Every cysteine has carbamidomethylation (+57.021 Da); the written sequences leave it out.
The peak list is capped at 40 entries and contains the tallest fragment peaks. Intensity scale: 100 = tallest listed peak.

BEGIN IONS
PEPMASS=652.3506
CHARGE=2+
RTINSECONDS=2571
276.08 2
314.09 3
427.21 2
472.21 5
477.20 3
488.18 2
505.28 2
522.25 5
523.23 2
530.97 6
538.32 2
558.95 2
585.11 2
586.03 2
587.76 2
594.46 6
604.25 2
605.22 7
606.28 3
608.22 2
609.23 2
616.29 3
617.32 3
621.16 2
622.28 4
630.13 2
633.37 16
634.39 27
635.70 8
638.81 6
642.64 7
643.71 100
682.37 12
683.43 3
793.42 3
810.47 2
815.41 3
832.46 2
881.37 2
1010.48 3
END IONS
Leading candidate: QDLHQPLPVEK (highly likely, 90%)
Modifications: none
Monoisotopic mass: 1302.6932 Da
Matched intensity: 58%
Cleavages seen: 4 of 10
Species: Thermaerobacillus caldiproteolyticus
Order not fixed by the main ion series: Q1-D2, L3-H4, P6-L7, P8-K11
Labelled peaks: [(472.21, "y4"), (682.37, "y6"), (810.47, "y7"), (530.97, "y9^2+"), (622.28, "b5"), (832.46, "b7"), (793.42, "y7-17"), (477.20, "b4-17"), (604.25, "b5-18"), (605.22, "b5-17"), (815.41, "b7-17"), (1010.48, "b9-18"), (643.71, "precursor-18^2+"), (606.28, "b5-17 iso1"), (683.43, "y6 iso1")]

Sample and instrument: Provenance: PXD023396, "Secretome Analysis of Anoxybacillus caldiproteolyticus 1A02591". This sample is of Thermaerobacillus caldiproteolyticus origin. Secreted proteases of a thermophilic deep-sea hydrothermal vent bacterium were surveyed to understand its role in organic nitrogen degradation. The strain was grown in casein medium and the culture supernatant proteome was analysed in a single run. The sample: strain: 1A02591; material: culture supernatant (secretome); medium: casein medium (0.3% casein, 0.2% yeast extract, artificial seawater, pH 7.5); time: 12 h growth at 55°C; extract: TCA/acetone precipitated proteins, trypsin digest; genome: JAEILW000000000. Proteins were subjected to digestion with trypsin. How were the spectra acquired? On LTQ Orbitrap Elite, using CID. Fragment tolerance: 0.5 m/z.